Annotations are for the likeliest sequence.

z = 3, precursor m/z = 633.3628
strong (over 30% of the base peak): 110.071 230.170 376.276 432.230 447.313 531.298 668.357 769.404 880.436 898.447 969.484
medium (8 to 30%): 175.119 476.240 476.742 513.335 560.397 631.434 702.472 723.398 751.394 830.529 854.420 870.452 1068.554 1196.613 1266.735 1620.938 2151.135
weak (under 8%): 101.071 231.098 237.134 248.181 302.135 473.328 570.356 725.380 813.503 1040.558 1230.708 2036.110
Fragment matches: 376.276 (y1), 447.313 (y2), 560.397 (y3), 631.434 (y4), 702.472 (y5), 830.529 (y6), 432.230 (b2), 531.298 (b3), 668.357 (b4), 769.404 (b5), 898.447 (b6), 969.484 (b7), 1068.554 (b8), 1196.613 (b9), 813.503 (y6-17), 751.394 (b5-18), 880.436 (b6-18), 476.240 (b7-18^2), 870.452 (a6), 1040.558 (a8), 231.098 (internal TE), 237.134 (internal VH), 302.135 (internal TEA), 101.071 (immonium Q), 110.071 (immonium H), 230.170 (intact tag), 476.742 (b7-18^2 M+1)
Putative IDs:
#1 [TMT6plex]-SDVHTEAVQAALAK[TMT6plex]: 99%
Modifications: a TMT 6/10/11-plex tag on the N-terminus and a TMT 6/10/11-plex tag on K14
Molecular formula: C77[13C]8H142N20[15N]2O26
Theoretical neutral mass: 1897.0675 Da
Precursor mass error: -0.5 ppm
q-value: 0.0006
Measured neutral mass: 1897.067 Da
Order not shown by the fragments: S1-D2

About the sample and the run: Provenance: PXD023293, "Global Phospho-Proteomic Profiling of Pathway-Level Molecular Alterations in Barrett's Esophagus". Source species: Homo sapiens. Conditions of this sample: material: esophageal biopsy; multiplexed: Barrett's esophagus, paired adjacent normal and non-Barrett's control biopsies. Digestion of the proteins employed trypsin. Instrument: Q Exactive HF-X. Peaks come from MaxQuant's processed lists, in which most multiply charged fragments are given as 1+.